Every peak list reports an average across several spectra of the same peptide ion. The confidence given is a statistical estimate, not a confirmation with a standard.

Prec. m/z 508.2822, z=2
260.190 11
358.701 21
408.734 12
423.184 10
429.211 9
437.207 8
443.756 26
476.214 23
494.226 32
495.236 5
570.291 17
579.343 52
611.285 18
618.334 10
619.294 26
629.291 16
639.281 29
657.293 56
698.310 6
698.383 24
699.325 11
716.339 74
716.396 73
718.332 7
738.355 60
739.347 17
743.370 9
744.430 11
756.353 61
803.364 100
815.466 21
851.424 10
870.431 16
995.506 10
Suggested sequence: EAVHGYVLK, probability 99%
PTMs: none
Residues whose order the peaks leave open: L8-K9
Fragment annotation: {"y2": 260.190, "y6++": 358.701, "b4": 437.207, "y8++": 443.756, "b5-H2O": 476.214, "b5": 494.226, "b5 isotope": 495.236, "y5": 579.343, "a6": 629.291, "b6-H2O": 639.281, "b6": 657.293, "y6": 716.396, "b7-H2O": 738.355, "b7-H2O isotope": 739.347, "b7": 756.353, "y7": 815.466, "b8-H2O": 851.424}

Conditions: organism=Zea mays. The method of fragmentation was CID.